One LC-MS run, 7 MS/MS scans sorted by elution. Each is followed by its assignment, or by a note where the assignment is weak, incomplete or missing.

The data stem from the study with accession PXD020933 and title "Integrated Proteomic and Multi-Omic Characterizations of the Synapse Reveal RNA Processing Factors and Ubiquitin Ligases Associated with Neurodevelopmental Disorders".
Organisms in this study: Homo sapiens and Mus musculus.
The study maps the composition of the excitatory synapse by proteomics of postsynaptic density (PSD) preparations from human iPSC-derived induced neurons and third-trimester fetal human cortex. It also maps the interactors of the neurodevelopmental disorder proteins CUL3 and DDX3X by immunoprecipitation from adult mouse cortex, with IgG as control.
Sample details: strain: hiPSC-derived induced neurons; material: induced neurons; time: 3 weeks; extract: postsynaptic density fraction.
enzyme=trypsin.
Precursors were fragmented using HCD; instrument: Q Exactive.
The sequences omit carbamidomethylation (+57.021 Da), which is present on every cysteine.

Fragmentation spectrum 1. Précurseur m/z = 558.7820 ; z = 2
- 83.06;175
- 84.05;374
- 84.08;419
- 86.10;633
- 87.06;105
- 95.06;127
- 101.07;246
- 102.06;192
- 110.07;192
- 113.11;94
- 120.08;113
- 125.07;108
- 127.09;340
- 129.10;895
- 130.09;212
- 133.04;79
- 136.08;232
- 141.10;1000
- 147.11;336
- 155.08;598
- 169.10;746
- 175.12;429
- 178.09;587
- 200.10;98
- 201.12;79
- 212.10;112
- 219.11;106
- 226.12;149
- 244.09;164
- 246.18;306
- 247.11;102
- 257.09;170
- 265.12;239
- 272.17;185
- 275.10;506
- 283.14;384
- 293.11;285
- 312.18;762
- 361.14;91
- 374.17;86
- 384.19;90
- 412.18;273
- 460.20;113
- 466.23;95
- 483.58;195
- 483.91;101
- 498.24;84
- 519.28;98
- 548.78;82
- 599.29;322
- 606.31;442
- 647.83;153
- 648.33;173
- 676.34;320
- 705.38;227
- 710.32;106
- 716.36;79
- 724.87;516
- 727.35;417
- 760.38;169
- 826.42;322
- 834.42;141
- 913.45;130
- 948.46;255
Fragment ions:
84.05 immonium E-H2O
84.08 immonium K-NH3
87.06 immonium N
102.06 immonium E
129.10 y1-H2O+
130.09 y1-NH3+
141.10 a2+
147.11 y1+
169.10 b2+
246.18 y2+
283.14 b3+
361.14 internal SSAD
384.19 a4+
412.18 b4+
519.28 y5+
606.31 y6+
705.38 y7+
834.42 y8+
948.46 y9+
Candidates:
- [Delta:H(2)C(2)]-AANEVSSADVK - 0.85
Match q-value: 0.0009 | Neutral mass: 1115.549 Da

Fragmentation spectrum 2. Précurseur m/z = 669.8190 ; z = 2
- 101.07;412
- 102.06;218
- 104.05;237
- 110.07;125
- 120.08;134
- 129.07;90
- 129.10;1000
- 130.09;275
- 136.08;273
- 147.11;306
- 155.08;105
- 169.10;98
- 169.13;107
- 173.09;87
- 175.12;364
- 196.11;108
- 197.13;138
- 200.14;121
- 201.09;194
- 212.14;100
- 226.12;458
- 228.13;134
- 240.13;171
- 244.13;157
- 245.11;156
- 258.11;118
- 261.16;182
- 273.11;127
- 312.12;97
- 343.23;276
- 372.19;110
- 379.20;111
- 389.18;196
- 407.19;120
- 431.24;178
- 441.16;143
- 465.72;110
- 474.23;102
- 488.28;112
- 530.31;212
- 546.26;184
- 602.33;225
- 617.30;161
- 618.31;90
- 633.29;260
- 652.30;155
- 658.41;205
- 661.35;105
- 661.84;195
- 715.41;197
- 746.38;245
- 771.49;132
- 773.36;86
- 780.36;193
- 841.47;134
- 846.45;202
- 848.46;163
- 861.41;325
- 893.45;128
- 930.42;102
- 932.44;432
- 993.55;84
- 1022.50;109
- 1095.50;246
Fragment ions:
136.08 immonium Y
175.12 y1+
226.12 b2-H2O+
244.13 b2+
258.11 internal DAA
379.20 a3+
389.18 b3-H2O+
407.19 b3+
431.24 y4+
546.26 y5+
633.29 y6+
746.38 y7+
861.41 y8+
932.44 y9+
1095.50 y10+
Candidates:
- [Formyl]-SKYADLSDAANR - 0.80
- S[Formyl]KYADLSDAANR - 0.05
Neutral mass: 1337.623 Da

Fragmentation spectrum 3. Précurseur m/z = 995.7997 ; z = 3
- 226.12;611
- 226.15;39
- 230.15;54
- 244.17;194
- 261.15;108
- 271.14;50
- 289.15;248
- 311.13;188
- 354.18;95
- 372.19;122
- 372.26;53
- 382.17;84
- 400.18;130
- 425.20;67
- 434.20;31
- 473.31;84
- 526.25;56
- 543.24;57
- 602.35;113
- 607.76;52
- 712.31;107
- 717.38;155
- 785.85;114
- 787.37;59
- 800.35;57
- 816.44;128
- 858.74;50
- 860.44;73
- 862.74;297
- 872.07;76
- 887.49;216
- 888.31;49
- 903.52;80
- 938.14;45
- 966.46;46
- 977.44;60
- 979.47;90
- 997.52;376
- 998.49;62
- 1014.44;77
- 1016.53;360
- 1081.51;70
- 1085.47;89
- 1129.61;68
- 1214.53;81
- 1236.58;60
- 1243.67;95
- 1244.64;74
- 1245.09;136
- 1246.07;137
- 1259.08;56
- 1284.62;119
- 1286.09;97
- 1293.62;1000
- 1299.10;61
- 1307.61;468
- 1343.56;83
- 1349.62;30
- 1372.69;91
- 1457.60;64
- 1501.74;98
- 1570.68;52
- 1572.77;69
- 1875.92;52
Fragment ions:
226.12 b3-H2O+
226.15 y2-H2O+
244.17 y2+
354.18 b4-H2O+
372.19 b4+
372.26 y3+
473.31 y4+
602.35 y5+
717.38 y6+
816.44 y7+
887.49 y8+
1016.53 y9+
1081.51 y20++
1129.61 y10+
1259.08 y23++
1299.10 y24-NH3++
1307.61 y24++
1372.69 y12+
1501.74 y13+
1572.77 y14+
Candidates:
- ATAQPPT[Formyl]ETGESSQAEENIEAVDETKPK - 0.30
- ATAQPPTETGES[Formyl]SQAEENIEAVDETKPK - 0.05
- ATAQPPTETGESS[Formyl]QAEENIEAVDETKPK - 0.05
Neutral mass: 2984.377 Da

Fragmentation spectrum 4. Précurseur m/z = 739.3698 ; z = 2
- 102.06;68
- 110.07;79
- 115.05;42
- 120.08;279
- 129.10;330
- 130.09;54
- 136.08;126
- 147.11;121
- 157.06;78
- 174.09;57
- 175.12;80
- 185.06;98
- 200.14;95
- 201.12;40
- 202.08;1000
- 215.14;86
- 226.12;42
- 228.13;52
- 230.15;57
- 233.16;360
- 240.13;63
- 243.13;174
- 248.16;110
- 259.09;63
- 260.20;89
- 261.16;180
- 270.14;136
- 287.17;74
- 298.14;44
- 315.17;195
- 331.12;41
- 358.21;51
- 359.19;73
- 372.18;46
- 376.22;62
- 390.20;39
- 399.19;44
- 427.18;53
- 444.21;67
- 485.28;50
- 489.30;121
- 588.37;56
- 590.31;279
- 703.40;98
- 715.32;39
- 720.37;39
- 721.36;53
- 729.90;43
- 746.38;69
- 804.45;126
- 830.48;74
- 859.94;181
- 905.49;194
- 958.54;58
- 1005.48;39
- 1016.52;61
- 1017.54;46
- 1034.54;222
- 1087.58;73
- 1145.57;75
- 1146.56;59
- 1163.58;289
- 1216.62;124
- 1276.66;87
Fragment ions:
102.06 immonium E
174.09 a2+
185.06 b2-NH3+
200.14 internal NI-CO
201.12 internal IS
202.08 b2+
215.14 internal TI
228.13 internal NI
243.13 internal IE
259.09 internal EE
260.20 y2+
287.17 a3+
298.14 b3-NH3+
315.17 b3+
331.12 internal SS[Formyl]Q
372.18 internal IEE
427.18 b4-NH3+
444.21 b4+
485.28 y4-H2O+
590.31 y5+
703.40 y6+
804.45 y7+
905.49 y8+
1016.52 y9-H2O+
1034.54 y9+
1145.57 y10-H2O+
1146.56 y10-NH3+
1163.58 y10+
1276.66 y11+
Candidates:
- SNIEETTISS[Formyl]QKI - 0.50
- SNIEETTIS[Formyl]SQKI - 0.35
From protein: Alpha-internexin (INA, Q16352) | Residues: 487-499 | Neutral mass: 1476.725 Da

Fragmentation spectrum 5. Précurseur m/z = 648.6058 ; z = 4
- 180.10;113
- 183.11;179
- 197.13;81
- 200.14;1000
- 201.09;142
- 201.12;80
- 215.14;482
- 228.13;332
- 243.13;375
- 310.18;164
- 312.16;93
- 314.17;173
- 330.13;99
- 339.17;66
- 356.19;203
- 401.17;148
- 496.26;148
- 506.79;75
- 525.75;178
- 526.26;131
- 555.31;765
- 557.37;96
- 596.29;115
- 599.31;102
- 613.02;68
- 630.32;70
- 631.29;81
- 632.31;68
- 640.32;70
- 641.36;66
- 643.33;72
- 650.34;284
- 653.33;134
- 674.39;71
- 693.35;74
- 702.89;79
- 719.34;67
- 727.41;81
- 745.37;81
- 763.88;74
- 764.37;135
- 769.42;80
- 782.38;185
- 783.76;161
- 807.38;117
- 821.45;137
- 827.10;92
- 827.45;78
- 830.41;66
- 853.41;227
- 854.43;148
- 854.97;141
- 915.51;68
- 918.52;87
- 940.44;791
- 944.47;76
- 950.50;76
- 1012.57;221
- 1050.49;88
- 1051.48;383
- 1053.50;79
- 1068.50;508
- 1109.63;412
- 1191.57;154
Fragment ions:
215.14 a2+
243.13 b2+
314.17 b3+
330.13 internal EAE
401.17 internal AEEA
506.79 y10++
555.31 y11++
557.37 y5+
674.39 y13-H2O++
769.42 y15++
783.76 y23+++
915.51 y9+
918.52 y18++
1012.57 y10+
1109.63 y11+
Candidates:
- IEAEEAIKGLN[Deamidated]GQKPPGATEPITVK - 0.80
- IEAEEAIKGLNGQ[Deamidated]KPPGATEPITVK - 0.05
Neutral mass: 2590.394 Da

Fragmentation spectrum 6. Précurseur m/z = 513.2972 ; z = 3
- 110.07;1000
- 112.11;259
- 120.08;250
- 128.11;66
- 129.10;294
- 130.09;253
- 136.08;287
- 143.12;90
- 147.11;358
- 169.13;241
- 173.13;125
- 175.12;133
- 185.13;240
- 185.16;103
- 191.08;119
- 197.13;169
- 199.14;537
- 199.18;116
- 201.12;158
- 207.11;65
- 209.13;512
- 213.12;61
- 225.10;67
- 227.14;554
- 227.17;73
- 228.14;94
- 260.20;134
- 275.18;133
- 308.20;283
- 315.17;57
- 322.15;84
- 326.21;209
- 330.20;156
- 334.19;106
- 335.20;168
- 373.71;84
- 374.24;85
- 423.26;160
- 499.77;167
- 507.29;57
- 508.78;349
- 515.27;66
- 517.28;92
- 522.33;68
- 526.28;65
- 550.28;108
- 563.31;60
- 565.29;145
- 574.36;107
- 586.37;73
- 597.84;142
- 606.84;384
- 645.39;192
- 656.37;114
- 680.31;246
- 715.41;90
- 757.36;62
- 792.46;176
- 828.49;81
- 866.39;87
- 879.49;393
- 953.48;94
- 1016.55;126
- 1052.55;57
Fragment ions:
110.07 immonium H
112.11 a1+
120.08 immonium F
129.10 y1-H2O+
130.09 y1-NH3+
147.11 y1+
169.13 internal VP-CO
173.13 internal SL-CO
197.13 internal VP
199.14 a2+
201.12 internal SL
209.13 b2-H2O+
225.10 internal HS
227.14 b2+
260.20 y2+
308.20 b3-H2O+
315.17 internal SLN
326.21 b3+
330.20 b6++
334.19 internal PVH
373.71 b7++
374.24 y3+
423.26 b4+
499.77 y9-H2O++
507.29 precursor-H2O+++
508.78 y9++
517.28 b10-H2O++
522.33 b5+
526.28 b10++
574.36 y5+
597.84 y11-H2O++
606.84 y11++
645.39 y6+
656.37 y12++
792.46 y7+
879.49 y8+
1016.55 y9+
Candidates:
- [Delta:H(2)C(2)]-ISVPVHSFASLNIK - 0.85
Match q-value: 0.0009 | From protein: Peripherin (PRPH, P41219) | Residues: 407-420 | Neutral mass: 1536.870 Da

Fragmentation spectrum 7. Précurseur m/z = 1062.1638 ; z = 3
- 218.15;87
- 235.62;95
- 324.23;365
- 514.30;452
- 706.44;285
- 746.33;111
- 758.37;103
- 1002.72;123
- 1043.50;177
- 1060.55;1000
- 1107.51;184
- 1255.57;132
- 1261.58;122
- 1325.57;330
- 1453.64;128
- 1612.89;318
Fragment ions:
218.15 y2+
514.30 y5+
746.33 b7+
1107.51 y10+
1261.58 y12-CH4SO+
1325.57 y12+
1453.64 y13+
Candidates:
- ALESSEELLETANQTLQAM[Oxidation]DSEDFPQAAK isolated at M+2 - 0.55
Neutral mass: 3183.470 Da (M+2 peak)